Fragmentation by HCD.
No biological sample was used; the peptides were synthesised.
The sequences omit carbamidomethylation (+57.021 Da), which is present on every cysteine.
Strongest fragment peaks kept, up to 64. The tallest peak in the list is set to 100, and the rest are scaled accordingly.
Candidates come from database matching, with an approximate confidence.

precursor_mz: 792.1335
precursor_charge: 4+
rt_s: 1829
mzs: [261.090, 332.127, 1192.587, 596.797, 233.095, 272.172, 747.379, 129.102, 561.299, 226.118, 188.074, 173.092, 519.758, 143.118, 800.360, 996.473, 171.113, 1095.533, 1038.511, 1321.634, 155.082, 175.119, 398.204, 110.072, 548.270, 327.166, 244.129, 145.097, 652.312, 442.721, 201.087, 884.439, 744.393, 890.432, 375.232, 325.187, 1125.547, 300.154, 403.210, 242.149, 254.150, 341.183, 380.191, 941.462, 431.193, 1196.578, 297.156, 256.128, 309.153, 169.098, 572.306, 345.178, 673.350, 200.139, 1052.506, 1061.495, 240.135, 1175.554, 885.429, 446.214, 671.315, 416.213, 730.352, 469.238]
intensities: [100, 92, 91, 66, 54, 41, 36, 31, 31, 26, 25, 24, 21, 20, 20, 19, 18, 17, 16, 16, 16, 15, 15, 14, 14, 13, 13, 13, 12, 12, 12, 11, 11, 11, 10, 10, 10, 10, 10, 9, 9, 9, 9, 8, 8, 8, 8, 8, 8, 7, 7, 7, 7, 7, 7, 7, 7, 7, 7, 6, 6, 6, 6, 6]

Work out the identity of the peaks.
y(1) +R at 175.12, y(3) +LS at 375.23, y(5) +GE at 561.30, y(6) +W at 747.38, y(7) +H at 884.44, y(7)(2+) at 442.72, y(8) +G at 941.46, y(9) +P at 1038.51, y(9)(2+) at 519.76, y(10) +G at 1095.53, y(10)(2+) at 548.27, y(11) +P at 1192.59, y(11)(2+) at 596.80, y(11)(3+) at 398.20, y(12) +E at 1321.63, y(16)(2+) at 890.43, y(18)(2+) +PD at 996.47, b(2) +ME at 261.09, b(3) +A at 332.13, b(4) +V at 431.19, y(4)-NH3(2+) at 244.13, y(6)-NH3 at 730.35, y(11)-NH3 at 1175.55, y(12)-H2O(2+) at 652.31, a(2) at 233.10, int. AV-CO at 143.12, int. AT-CO at 145.10, int. PG at 155.08, int. AV at 171.11, int. AT at 173.09, int. AK at 200.14, int. EA at 201.09, int. AVA at 242.15, int. EAV at 300.15, int. PGPG at 309.15, int. PDK at 341.18, int. ATAT at 345.18, int. PGPGH at 446.21, int. PDKGCI at 671.32, imm H at 110.07

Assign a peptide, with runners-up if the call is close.
MEAVATATAAKEPDKGCIEPGPGHWGELSR
Assignment confidence: high

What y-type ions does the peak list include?
y1, y3, y5, y6, y7, y8, y9, y10, y11, y12, y16 and y18.

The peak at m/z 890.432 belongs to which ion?
m/z 890.432 is y(16)(2+): the last 16 residues (KGCIEPGPGHWGELSR), charge 2+.

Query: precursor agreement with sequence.
Theoretical m/z 792.1328; mass error +0.9 ppm.

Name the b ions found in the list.
b2, b3 and b4.